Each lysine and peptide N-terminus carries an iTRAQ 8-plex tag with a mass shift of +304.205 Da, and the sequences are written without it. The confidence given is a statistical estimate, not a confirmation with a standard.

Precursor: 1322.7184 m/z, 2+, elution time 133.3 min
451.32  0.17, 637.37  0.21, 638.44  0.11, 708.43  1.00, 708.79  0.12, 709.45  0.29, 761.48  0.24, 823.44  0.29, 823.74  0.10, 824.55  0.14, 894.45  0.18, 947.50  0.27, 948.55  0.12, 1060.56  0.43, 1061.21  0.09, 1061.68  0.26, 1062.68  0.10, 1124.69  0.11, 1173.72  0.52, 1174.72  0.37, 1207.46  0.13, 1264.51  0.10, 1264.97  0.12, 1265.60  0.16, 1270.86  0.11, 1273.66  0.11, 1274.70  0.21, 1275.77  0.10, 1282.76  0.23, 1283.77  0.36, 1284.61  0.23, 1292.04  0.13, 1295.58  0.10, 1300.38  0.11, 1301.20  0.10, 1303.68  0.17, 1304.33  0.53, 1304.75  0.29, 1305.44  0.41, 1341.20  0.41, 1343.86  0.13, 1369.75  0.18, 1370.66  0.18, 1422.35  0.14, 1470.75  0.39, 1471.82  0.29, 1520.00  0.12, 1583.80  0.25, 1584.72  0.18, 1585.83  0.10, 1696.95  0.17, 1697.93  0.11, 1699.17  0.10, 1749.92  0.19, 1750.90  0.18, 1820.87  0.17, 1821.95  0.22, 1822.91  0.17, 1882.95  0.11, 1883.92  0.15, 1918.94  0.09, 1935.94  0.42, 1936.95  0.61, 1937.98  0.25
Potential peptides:
1. INTQWLLTSGTTEAN[Deamidated]AWK at M+1	probable, 90%
Modified residues: deamidation on N15
Elemental formula: C105[13C]14H187N29[15N]2O36
Calculated mass: 2642.4165 Da
Matched intensity: 61%
Cleavages seen: 12 of 17
Source protein: Streptavidin (P22629)
Protein's organism: Streptomyces avidinii
Stretches of unproven order: I1-Q4, G10-T11, T12-E13
Annotation: 451.32: y1, 637.37: y2, 638.44: y2 iso1, 708.43: y3, 761.48: b4, 823.44: y4, 894.45: y5, 947.50: b5, 948.55: b5 iso1, 1060.56: b6, 1124.69: y7, 1173.72: b7, 1174.72: b7 iso1, 1265.60: y9-NH3, 1274.70: b8, 1275.77: b8 iso1, 1282.76: y9, 1369.75: y10, 1370.66: y10 iso1, 1470.75: y11, 1471.82: y11 iso1, 1583.80: y12, 1584.72: y12 iso1, 1696.95: y13, 1697.93: y13 iso1, 1749.92: b13, 1750.90: b13 iso1, 1820.87: b14, 1821.95: b14 iso1, 1882.95: y14, 1883.92: y14 iso1, 1918.94: b15-NH3, 1935.94: b15, 1936.95: b15 iso1

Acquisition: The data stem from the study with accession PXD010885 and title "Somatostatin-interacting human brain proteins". This sample is of Homo sapiens origin. Experimental condition: material: brain frontal lobe extract; clinical group: non-dementia postmortem; extract: streptavidin affinity capture eluate with biotinylated somatostatin peptide baits; mixed baits: SST28, SST14, SST14Δ7–10 control. Digestion of the proteins employed trypsin. Note that the data were acquired on Orbitrap Fusion ETD with CID fragmentation. Fragment tolerance: 0.5 m/z.